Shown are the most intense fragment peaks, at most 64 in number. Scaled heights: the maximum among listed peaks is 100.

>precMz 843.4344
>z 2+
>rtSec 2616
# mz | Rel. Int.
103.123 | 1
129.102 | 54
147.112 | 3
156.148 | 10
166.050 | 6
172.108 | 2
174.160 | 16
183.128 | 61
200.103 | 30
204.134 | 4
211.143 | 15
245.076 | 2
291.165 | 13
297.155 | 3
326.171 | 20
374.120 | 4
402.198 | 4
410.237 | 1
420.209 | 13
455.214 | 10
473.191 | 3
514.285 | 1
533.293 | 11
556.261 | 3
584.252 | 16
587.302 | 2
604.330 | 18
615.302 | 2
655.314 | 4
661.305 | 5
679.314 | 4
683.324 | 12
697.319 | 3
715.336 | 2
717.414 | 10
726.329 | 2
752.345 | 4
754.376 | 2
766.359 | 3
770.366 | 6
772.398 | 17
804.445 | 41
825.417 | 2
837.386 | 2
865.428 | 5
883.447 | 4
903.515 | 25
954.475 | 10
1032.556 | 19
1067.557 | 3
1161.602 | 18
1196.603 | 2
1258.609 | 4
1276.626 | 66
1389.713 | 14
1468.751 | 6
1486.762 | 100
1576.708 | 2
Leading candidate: AQPIDEEVSLAIESGK
Confidence: 0.99
Runners-up: none in contention
Matched intensity: 75%; Cleavages seen: 14 of 15; Neutral mass: 1684.854 Da
Labelled peaks: 129.10 is y1-18, 147.11 is y1, 172.11 is a2, 200.10 is b2, 204.13 is y2, 211.14 is int(PI), 245.08 is int(DE), 291.17 is y3, 297.16 is b3, 326.17 is int(PID), 374.12 is int(DEE), 402.20 is y4-18, 410.24 is b4, 420.21 is y4, 455.21 is int(PIDE), 473.19 is int(DEEV), 533.29 is y5, 584.25 is int(PIDEE), 587.30 is y6-17, 604.33 is y6, 683.32 is int(PIDEEV), 717.41 is y7, 804.45 is y8, 903.52 is y9, 1032.56 is y10, 1161.60 is y11, 1258.61 is y12-18, 1276.63 is y12, 1389.71 is y13, 1468.75 is y14-18, 1486.76 is y14

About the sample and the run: Protein cleavage by trypsin.